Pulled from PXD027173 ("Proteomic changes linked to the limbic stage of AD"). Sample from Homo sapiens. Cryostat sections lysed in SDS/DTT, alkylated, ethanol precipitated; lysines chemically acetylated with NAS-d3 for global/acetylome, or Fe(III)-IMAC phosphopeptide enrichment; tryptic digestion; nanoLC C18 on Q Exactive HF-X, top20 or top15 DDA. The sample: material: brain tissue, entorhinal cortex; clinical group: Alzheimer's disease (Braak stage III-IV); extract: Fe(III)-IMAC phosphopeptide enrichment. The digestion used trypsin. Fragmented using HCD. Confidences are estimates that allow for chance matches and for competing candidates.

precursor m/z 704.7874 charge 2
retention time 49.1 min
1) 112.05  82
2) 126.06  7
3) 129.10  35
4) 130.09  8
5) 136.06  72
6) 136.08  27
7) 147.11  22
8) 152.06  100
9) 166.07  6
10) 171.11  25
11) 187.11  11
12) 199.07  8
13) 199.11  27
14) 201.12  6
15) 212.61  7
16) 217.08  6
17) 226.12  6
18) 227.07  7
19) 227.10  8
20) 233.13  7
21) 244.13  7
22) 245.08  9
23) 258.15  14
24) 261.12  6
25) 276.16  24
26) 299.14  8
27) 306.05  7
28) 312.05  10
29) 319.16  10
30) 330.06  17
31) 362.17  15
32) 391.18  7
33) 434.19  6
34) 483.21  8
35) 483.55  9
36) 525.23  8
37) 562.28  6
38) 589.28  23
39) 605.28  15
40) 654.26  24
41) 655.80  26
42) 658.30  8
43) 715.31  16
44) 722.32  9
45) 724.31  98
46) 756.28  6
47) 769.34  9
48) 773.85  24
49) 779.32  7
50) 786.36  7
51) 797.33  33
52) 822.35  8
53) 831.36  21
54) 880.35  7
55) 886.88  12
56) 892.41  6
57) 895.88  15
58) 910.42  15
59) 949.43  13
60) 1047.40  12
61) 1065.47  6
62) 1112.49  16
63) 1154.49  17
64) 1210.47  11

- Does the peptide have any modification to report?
  Yes. Modification list: phosphorylation on S6.

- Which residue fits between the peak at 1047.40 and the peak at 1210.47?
  The gap is 163.07, which matches tyrosine (Y), residue mass 163.06.

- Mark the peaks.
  {"129.10": "y1-H2O", "130.09": "y1-NH3", "136.08": "Imm-Y", "147.11": "y1", "171.11": "a2", "199.11": "b2", "258.15": "y2-H2O", "276.16": "y2", "362.17": "b3", "391.18": "y3", "525.23": "b4", "589.28": "y5", "605.28": "y10-H3PO4++", "654.26": "y10++", "655.80": "precursor-H3PO4++", "658.30": "y6-H3PO4", "722.32": "b6-H3PO4", "756.28": "y6", "786.36": "y7-H3PO4", "949.43": "y8-H3PO4", "1047.40": "y8", "1112.49": "y9-H3PO4", "1210.47": "y9"}

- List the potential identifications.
  TPYYQS[+79.9663]PTDEK [99%]

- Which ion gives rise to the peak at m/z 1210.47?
  For m/z 1210.47, the assignment is y9: the last 9 residues (YYQSPTDEK), charge 1+.

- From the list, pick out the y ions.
  y1, y2, y3, y5, y6, y8, y9 and y10.

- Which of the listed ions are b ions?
  b2, b3 and b4.